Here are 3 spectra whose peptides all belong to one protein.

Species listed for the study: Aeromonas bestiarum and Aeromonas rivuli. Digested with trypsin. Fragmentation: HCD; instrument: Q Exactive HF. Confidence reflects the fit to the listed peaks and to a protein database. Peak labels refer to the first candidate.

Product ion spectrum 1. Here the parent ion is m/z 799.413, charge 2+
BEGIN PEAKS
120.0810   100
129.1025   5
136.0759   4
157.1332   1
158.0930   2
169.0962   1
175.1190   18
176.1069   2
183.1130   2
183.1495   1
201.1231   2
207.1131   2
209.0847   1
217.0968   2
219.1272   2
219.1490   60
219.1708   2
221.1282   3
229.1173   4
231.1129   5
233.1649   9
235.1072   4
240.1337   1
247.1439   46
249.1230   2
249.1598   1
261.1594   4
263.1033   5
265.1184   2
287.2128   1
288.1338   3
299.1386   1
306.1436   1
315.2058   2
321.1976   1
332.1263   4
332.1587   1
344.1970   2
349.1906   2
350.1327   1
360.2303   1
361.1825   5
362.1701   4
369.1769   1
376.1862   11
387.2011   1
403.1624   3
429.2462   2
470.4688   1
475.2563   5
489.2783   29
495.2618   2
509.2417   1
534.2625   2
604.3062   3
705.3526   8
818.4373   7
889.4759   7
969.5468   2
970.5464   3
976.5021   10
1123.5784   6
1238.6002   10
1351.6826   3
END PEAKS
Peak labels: 120.08 [imm. F] | 158.09 [y1-17] | 175.12 [y1] | 201.12 [internal ID-28] | 207.11 [internal FS-28] | 217.10 [internal FS-18] | 219.15 [a2] | 229.12 [internal ID] | 233.16 [internal FI-28] | 235.11 [internal FS] | 247.14 [b2] | 261.16 [internal FI] | 263.10 [internal DF] | 288.13 [internal FSA-18] | 306.14 [internal FSA] | 332.13 [internal DFS-18] | 350.13 [internal DFS] | 360.23 [b3] | 361.18 [y3] | 376.19 [internal FID] | 475.26 [b4] | 489.28 [y4] | 604.31 [y5] | 705.35 [y6] | 818.44 [y7] | 889.48 [y8] | 976.50 [y9] | 1123.58 [y10] | 1238.60 [y11] | 1351.68 [y12]
Best candidate: VFIDFSAITDKGER
P(correct): 0.99

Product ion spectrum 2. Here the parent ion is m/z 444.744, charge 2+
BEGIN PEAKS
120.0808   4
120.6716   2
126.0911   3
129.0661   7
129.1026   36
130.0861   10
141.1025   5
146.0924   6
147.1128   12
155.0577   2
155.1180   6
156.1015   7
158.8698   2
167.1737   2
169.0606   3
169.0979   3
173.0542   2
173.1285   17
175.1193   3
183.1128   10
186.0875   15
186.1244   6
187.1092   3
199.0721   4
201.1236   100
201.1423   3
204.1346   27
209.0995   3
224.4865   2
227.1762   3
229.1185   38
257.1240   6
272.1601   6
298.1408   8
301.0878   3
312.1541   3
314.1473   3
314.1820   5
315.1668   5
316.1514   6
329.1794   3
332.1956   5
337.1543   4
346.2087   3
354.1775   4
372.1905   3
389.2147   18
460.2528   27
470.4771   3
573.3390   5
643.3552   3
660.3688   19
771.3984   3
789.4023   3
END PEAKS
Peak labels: 129.07 [internal AG] | 129.10 [y1-18] | 130.09 [y1-17] | 147.11 [y1] | 186.09 [internal GQ] | 186.12 [y2-18] | 187.11 [y2-17] | 201.12 [a2] | 204.13 [y2] | 229.12 [b2] | 257.12 [internal AGQ] | 272.16 [internal SLA] | 298.14 [b3-18] | 314.15 [internal AGQG] | 314.18 [y3-18] | 315.17 [y3-17] | 316.15 [b3] | 332.20 [y3] | 372.19 [y4-17] | 389.21 [y4] | 460.25 [y5] | 573.34 [y6] | 660.37 [y7] | 771.40 [y8-18]
Best candidate: VESLAGQGK
P(correct): 0.99

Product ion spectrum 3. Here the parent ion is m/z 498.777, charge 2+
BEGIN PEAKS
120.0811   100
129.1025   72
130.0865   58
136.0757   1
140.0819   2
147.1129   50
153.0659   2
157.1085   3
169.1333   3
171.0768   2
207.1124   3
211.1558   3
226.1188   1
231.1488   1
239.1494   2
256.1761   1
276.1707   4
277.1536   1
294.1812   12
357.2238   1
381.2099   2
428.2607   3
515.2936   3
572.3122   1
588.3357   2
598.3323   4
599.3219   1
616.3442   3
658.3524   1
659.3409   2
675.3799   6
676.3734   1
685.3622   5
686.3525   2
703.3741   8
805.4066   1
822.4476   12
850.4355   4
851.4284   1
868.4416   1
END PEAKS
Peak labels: 120.08 [imm. F] | 129.10 [y1-18] | 130.09 [y1-17] | 147.11 [y1] | 239.15 [b2-17] | 256.18 [b2] | 276.17 [y2-18] | 277.15 [y2-17] | 294.18 [y2] | 357.22 [b3] | 381.21 [y3] | 428.26 [b4] | 515.29 [b5] | 598.33 [b6-18] | 616.34 [b6] | 675.38 [a7] | 685.36 [b7-18] | 686.35 [b7-17] | 703.37 [b7] | 822.45 [a8] | 850.44 [b8]
Best candidate: RVTASTSFK
P(correct): 0.99

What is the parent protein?
Hemolysin Ahh1 (ahh1, A0ABT7PUF9, Aeromonas bestiarum).

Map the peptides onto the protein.
VFIDFSAITDKGER (87-100), VESLAGQGK (149-157), RVTASTSFK (471-479).

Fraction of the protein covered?
covered=32; length=621 residues; coverage=5%